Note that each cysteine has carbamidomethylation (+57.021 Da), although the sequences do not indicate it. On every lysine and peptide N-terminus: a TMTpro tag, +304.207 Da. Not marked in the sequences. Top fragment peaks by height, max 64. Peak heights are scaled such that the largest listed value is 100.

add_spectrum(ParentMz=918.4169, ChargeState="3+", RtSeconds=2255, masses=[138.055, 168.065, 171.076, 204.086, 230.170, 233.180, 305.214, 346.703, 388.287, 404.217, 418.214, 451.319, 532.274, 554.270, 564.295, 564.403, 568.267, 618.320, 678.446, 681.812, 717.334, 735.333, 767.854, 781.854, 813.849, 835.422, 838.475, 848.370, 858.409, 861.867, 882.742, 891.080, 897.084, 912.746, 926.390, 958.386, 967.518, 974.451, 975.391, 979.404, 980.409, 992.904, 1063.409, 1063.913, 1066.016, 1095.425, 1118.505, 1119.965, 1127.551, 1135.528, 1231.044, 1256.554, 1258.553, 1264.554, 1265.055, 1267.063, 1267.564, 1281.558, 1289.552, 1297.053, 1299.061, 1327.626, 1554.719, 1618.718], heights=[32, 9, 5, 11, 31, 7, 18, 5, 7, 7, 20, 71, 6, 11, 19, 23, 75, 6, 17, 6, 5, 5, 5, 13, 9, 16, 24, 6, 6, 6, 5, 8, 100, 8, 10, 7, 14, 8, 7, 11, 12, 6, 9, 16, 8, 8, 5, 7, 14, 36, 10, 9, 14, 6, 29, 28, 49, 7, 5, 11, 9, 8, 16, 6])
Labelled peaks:
  451.319 y1 +K
  564.403 y2 +I
  678.446 y3 +N
  838.475 y4 +C
  967.518 y5 +E
  1127.551 y6 +C
  1327.626 y8 +AE
  1618.718 y11 +GM(+15.99)S
  564.295 b3 +GSD
  835.422 b5 +RD
  418.214 b5(2+)
  1135.528 b9
  568.267 b9(2+)
  813.849 b14(2+)
  958.386 b16(2+) +CE
  1095.425 b18(2+) +CN
  1554.719 y11-CH4SO
  1118.505 b9-NH3
  897.084 prec-CH4SO(3+)
  912.746 prec-NH3(3+)
  305.214 cleaved tag
Candidate peptides:
- GSDRDGGADGM(+15.99)SAECECNIK (confidence 99%)
Modifications: oxidation on M11
Chemical formula: C95[13C]14H179N29[15N]4O43S3
Precursor error: -2.1 ppm
Matched intensity: 52%
Bonds covered: 10 of 19
Protein: Desmoglein-1 (DSG1, Q02413)
Organism: Homo sapiens
Measured neutral mass: 2752.229 Da
Order taken from the database: G1-D3, R4-D5, G6-D9, G10-S12, A13-E14

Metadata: The specimen is from Homo sapiens. Proteolysis was carried out with trypsin. These are HCD spectra acquired on Orbitrap Exploris 480.